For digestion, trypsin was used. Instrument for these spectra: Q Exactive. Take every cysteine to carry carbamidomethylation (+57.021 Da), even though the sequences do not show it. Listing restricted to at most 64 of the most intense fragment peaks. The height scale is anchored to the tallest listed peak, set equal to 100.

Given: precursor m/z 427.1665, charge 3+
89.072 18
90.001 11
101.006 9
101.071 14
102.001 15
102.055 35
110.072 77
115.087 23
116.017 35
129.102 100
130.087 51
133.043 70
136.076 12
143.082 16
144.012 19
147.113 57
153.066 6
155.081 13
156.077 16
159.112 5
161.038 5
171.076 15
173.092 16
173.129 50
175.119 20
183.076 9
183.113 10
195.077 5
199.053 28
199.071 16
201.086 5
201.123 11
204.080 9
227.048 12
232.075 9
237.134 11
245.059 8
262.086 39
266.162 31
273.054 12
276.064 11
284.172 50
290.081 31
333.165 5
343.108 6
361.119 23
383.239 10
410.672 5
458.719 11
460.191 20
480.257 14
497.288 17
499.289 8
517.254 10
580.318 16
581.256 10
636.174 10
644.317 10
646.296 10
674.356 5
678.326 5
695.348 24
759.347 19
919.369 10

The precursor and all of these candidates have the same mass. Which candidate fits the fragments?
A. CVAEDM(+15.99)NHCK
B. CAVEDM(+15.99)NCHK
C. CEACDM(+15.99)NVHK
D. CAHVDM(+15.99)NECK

Answer: C (CEACDM(+15.99)NVHK).

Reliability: firm, 99%
Matched peaks: [(102.055, "immonium E"), (110.072, "immonium H"), (129.102, "y1-H2O"), (130.087, "y1-NH3"), (133.043, "a1"), (147.113, "y1"), (173.092, "EA-CO internal"), (183.076, "EA-H2O internal"), (201.086, "EA internal"), (204.080, "AC-CO internal"), (232.075, "AC internal"), (237.134, "VH internal"), (262.086, "a2"), (266.162, "y2-H2O"), (276.064, "CD internal"), (284.172, "y2"), (290.081, "b2"), (343.108, "b3-H2O"), (361.119, "b3"), (383.239, "y3"), (460.191, "y7^2+"), (480.257, "y4-NH3"), (497.288, "y4"), (580.318, "y5-CH4SO"), (636.174, "b5"), (644.317, "y5"), (695.348, "y6-CH4SO"), (759.347, "y6"), (919.369, "y7")]